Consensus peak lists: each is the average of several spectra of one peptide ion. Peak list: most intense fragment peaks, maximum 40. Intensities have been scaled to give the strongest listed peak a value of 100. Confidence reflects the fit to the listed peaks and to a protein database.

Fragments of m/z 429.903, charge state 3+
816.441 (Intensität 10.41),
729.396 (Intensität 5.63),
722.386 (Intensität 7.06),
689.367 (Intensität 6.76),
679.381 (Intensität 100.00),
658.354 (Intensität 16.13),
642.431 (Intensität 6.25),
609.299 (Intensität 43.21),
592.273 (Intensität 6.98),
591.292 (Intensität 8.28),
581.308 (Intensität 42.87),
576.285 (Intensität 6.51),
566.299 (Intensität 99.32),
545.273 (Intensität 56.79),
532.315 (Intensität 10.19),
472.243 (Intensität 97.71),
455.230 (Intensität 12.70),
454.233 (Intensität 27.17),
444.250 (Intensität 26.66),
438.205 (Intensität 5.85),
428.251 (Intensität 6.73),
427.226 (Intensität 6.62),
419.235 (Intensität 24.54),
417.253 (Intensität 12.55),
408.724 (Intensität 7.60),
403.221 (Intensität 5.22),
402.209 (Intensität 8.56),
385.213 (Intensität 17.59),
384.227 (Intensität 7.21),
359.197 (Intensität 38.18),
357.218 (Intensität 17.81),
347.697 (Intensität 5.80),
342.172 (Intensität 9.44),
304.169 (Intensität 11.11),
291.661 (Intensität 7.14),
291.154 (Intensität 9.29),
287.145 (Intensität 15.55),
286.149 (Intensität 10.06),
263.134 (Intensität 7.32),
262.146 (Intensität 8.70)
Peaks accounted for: 263.13 = y2 +PF | 419.24 = y3 +R | 566.30 = y4 +F | 679.38 = y5 +I | 816.44 = y6 +H | 408.72 = y6 2+ | 286.15 = b2 +RE | 385.21 = b3 +V | 472.24 = b4 +S | 609.30 = b5 +H | 722.39 = b6 +I | 402.21 = y3-NH3 | 454.23 = b4-H2O | 591.29 = b5-H2O | 592.27 = b5-NH3 | 357.22 = a3 | 444.25 = a4 | 581.31 = a5 | 304.17 = int FR | 417.25 = int IFR | 455.23 = b4-H2O isotope
Likeliest peptide: REVSHIFRPF [confident]
Molecular formula: C60H90N18O14 | Protein: Protein MATERNALLY EXPRESSED GENE 5 (MEG5, Q6JB11) | Protein's organism: Zea mays | Order taken from the database: R1-E2, P9-F10

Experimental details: The sample analysed here came from Zea mays. The method of fragmentation was CID.